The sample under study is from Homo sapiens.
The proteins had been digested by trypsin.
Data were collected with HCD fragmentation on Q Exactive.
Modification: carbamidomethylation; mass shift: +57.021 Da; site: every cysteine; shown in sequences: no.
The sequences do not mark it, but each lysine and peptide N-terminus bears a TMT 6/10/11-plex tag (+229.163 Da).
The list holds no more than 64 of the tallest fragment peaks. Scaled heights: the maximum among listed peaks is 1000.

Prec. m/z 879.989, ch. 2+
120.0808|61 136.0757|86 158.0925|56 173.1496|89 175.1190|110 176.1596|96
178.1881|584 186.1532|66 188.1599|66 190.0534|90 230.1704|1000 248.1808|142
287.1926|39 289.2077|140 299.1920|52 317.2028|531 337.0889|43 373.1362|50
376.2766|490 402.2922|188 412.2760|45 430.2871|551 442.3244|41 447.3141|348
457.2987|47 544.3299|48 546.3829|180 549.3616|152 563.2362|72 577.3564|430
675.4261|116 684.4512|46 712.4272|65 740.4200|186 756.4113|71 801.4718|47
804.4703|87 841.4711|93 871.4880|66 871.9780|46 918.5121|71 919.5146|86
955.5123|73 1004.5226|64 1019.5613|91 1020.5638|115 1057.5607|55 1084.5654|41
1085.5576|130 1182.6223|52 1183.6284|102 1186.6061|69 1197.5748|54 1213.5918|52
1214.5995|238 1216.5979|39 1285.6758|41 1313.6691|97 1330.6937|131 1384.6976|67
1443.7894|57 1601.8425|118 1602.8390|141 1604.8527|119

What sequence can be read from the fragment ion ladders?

For the precursor at m/z 879.989 in charge state 2+, the neutral mass is 1757.963 Da.

y ions: C-terminus first, starting mass water plus a proton (19.018):
y1 376.2766: +357.2588 = K(+229.16)
y2 447.3141: +71.0375 = A
y3 546.3829: +99.0688 = V
y4 675.4261: +129.0432 = E
y5 804.4703: +129.0442 = E
y6 918.5121: +114.0418 = N
y7 1019.5613: +101.0492 = T
y8 1182.6223: +163.0610 = Y
Spacing between the final y ion and MH+: 576.35 = a stretch of undetermined residues

b ladder, starting at 1.007 for a proton, read from the N-terminus:
b1 317.2028: +316.1955 = S with the terminal +229.16
b2 430.2871: +113.0843 = L/I
b3 577.3564: +147.0693 = F
b4 740.4200: +163.0636 = Y
b5 841.4711: +101.0511 = T
b6 955.5123: +114.0412 = N
b8 1213.5918: +258.0795 = perhaps E + E
Between the last b ion and the whole peptide (MH+ - H2O): 527.37 = a stretch of undetermined residues

The peptide matched here is SLFYTNEEVAK; its mass is calculated as 1757.961 Da. Note that the steps do not separate L from I.

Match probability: 0.99
Assignments:
y1 +K	376.2766
y2 +A	447.3141
y3 +V	546.3829
y4 +E	675.4261
y5 +E	804.4703
y6 +N	918.5121
y7 +T	1019.5613
y8 +Y	1182.6223
b1 +S	317.2028
b2 +L	430.2871
b3 +F	577.3564
b4 +Y	740.4200
b5 +T	841.4711
b6 +N	955.5123
b8 +EE	1213.5918
b2-H2O	412.2760
a1	289.2077
a2	402.2922
a3	549.3616
a4	712.4272
internal NEE	373.1362
F immonium	120.0808
Y immonium	136.0757
whole tag	230.1704
y7 M+1	1020.5638